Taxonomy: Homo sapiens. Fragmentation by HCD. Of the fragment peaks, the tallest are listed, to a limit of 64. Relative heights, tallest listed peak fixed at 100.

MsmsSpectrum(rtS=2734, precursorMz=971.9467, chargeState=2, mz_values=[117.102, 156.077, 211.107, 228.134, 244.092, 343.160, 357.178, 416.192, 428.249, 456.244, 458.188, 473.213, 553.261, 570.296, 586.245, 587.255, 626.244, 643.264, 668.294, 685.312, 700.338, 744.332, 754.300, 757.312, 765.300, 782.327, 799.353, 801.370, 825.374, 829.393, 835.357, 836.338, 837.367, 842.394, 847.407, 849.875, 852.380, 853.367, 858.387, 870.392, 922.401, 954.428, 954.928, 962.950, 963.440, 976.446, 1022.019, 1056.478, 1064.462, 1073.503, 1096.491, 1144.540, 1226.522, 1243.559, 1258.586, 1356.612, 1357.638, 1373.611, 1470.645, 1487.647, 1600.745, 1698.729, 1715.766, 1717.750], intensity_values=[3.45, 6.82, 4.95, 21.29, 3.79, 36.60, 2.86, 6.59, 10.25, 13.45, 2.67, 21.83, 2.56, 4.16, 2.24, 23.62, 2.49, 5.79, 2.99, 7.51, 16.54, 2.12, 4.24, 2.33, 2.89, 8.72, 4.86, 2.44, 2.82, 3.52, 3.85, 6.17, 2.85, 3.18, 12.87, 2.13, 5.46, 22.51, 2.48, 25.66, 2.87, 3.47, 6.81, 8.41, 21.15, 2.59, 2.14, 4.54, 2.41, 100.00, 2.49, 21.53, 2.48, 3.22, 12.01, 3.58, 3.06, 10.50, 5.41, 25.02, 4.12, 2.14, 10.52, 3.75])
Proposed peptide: VQDINDNAPEFLNGPYH [99%]
Elemental formula: C86H123N23O29
Calculated mass: 1941.8857 Da
Precursor mass error: -3.5 ppm
Share of listed intensity explained: 86%
Bond coverage: 14 of 16
Protein: Cadherin-8 (CDH8, P55286)
Location: 157-173
Observed mass: 1941.879 Da
Residues whose order the peaks leave open: V1-Q2, P15-Y16
Assignments:
156.08	y1
211.11	b2-17
228.13	b2
244.09	int QD
343.16	b3
357.18	int QDI
416.19	y3
428.25	a4
456.24	b4
458.19	int DIND
473.21	y4
553.26	b5-17
587.26	y5
668.29	b6-17
685.31	b6
700.34	y6
744.33	y13^2
782.33	b7-17
799.35	b7
842.39	a8
847.41	y7
849.88	y15-17^2
852.38	b8-18
853.37	b8-17
858.39	y15^2
870.39	b8
962.95	precursor-18^2
963.44	precursor-17^2
976.45	y8
1056.48	y9-17
1073.50	y9
1096.49	b10
1144.54	y10
1226.52	b11-17
1243.56	b11
1258.59	y11
1373.61	y12
1487.65	y13
1600.75	y14
1698.73	y15-17
1715.77	y15